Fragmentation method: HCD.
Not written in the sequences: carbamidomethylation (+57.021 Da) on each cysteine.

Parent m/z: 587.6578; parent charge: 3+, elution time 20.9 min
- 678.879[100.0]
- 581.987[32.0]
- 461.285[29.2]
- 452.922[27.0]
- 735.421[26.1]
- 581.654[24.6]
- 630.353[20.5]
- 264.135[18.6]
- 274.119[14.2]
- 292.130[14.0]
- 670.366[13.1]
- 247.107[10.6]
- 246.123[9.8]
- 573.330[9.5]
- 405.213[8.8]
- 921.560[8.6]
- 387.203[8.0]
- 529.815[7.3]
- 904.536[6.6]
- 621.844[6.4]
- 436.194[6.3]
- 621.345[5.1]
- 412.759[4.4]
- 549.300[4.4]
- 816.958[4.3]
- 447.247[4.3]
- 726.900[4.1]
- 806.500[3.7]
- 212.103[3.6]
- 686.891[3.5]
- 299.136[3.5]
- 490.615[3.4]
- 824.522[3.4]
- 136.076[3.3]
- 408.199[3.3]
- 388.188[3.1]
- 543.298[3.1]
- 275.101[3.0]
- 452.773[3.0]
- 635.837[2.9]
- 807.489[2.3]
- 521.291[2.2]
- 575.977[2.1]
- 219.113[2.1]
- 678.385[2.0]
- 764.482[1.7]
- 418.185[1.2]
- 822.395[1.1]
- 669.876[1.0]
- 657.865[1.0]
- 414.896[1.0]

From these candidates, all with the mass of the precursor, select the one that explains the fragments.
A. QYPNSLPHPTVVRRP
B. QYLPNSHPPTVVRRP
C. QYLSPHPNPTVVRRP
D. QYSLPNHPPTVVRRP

QYLPNSHPPTVVRRP (B).

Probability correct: 99%
Ion assignments: {"Y immonium": 136.076, "int(PN)": 212.103, "a2": 264.135, "b2-H2O": 274.119, "b2-NH3": 275.101, "b2": 292.130, "int(PNS)": 299.136, "b3-H2O": 387.203, "b3-NH3": 388.188, "b3": 405.213, "y7(2+)": 412.759, "int(PNSH)": 436.194, "y8-NH3(2+)": 452.773, "y12(3+)": 452.922, "y8(2+)": 461.285, "y13(3+)": 490.615, "y9(2+)": 529.815, "y10(2+)": 573.330, "precursor-H2O(3+)": 581.654, "precursor-NH3(3+)": 581.987, "y11-H2O(2+)": 621.345, "y11-NH3(2+)": 621.844, "y11(2+)": 630.353, "y12-H2O(2+)": 669.876, "y12-NH3(2+)": 670.366, "y12(2+)": 678.879, "y13(2+)": 735.421, "y7-H2O": 806.500, "y7-NH3": 807.489, "y14(2+)": 816.958, "b7-H2O": 822.395, "y8-NH3": 904.536, "y8": 921.560}